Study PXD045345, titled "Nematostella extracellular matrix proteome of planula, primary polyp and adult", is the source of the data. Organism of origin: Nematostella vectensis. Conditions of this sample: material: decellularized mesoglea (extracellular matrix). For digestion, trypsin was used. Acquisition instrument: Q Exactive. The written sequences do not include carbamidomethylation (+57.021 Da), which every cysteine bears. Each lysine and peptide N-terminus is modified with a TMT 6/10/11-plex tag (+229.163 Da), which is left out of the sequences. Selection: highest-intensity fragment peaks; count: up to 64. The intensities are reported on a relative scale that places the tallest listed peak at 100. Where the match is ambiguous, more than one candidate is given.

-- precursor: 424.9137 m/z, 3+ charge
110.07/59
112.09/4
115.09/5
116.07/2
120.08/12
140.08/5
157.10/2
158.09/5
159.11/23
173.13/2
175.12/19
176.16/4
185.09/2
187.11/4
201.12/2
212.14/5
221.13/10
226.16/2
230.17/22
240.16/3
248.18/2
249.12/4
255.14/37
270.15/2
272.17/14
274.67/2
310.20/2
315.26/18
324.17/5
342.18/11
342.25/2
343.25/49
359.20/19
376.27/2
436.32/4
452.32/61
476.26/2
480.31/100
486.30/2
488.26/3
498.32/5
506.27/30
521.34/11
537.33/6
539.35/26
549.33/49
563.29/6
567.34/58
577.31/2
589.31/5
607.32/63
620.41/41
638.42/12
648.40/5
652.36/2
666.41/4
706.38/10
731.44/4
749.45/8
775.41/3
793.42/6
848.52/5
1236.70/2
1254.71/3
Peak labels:
175.12 → y1
272.17 → y2
359.20 → y3
506.27 → y4
607.32 → y5
706.38 → y6
793.42 → y7
343.25 → b1
480.31 → b2
567.34 → b3
666.41 → b4
158.09 → y1-17
255.14 → y2-17
342.18 → y3-17
488.26 → y4-18
589.31 → y5-18
775.41 → y7-18
549.33 → b3-18
648.40 → b4-18
749.45 → b5-18
315.26 → a1
452.32 → a2
539.35 → a3
638.42 → a4
157.10 → SP-28 internal
159.11 → SV-28 internal
173.13 → VT-28 internal
185.09 → SP internal
187.11 → SV internal
201.12 → VT internal
221.13 → TF-28 internal
249.12 → TF internal
324.17 → HSV internal
110.07 → Imm-H
112.09 → Imm-R-17
120.08 → Imm-F
230.17 → whole tag
Putative peptide: IHSVTFSPR
Confidence: 99%
Chemical formula: C55[13C]4H94N15[15N]O15
Calculated mass: 1271.7189 Da
Precursor mass error: +0.3 ppm
Matched intensity: 85%
Cleavages seen: 8 of 8
Protein: CARD domain-containing protein (NEMVEDRAFT_v1g160179, A7RLM8)
Location: 942-950
Species: Nematostella vectensis
Measured neutral mass: 1271.719 Da